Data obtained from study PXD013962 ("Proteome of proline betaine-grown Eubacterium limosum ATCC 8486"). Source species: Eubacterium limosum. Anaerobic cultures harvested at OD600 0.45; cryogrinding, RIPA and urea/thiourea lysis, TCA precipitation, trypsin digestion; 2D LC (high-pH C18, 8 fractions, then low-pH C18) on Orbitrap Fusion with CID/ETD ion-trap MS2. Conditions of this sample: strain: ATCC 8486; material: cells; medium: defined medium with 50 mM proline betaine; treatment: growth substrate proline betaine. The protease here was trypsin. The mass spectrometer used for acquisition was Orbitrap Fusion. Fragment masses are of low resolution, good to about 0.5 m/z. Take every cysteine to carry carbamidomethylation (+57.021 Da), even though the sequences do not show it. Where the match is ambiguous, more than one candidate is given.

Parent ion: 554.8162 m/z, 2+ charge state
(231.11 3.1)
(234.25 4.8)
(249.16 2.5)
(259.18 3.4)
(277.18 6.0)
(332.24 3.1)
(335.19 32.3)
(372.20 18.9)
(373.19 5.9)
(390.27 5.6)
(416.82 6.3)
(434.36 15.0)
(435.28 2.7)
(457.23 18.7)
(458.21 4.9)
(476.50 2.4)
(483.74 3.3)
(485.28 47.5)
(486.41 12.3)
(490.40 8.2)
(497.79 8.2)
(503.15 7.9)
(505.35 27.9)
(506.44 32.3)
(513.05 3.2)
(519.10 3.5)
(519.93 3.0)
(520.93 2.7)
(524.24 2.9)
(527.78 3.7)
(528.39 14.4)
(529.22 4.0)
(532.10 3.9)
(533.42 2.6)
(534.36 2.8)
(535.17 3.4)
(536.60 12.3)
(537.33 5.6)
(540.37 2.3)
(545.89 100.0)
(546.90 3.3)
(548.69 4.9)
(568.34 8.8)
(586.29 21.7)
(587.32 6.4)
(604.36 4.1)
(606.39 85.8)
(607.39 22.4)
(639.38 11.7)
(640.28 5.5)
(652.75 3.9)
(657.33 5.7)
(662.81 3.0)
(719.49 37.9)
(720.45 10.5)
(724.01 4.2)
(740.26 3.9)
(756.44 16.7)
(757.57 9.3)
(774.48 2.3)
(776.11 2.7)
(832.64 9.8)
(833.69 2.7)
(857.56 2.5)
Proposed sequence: EFIITAVTSK
Confidence in the match: near certain, 99%
Lower-ranked matches: none found
Formula: C51H85N11O16 | Calculated monoisotopic mass: 1107.6176 Da | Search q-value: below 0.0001 | Neutral mass: 1107.618 Da
Annotation: 234.25 is y2, 249.16 is a2, 259.18 is b2-H2O, 277.18 is b2, 335.19 is y3, 372.20 is b3-H2O, 373.19 is b3-H2O 13C, 390.27 is b3, 416.82 is y8^2, 434.36 is y4, 435.28 is y4 13C, 485.28 is b4-H2O, 486.41 is b4-H2O 13C, 490.40 is y9^2, 505.35 is y5, 545.89 is p-H2O^2, 586.29 is b5-H2O, 587.32 is b5-H2O 13C, 604.36 is b5, 606.39 is y6, 607.39 is y6 13C, 657.33 is b6-H2O, 719.49 is y7, 720.45 is y7 13C, 756.44 is b7-H2O, 757.57 is b7-H2O 13C, 774.48 is b7, 832.64 is y8, 833.69 is y8 13C, 857.56 is b8-H2O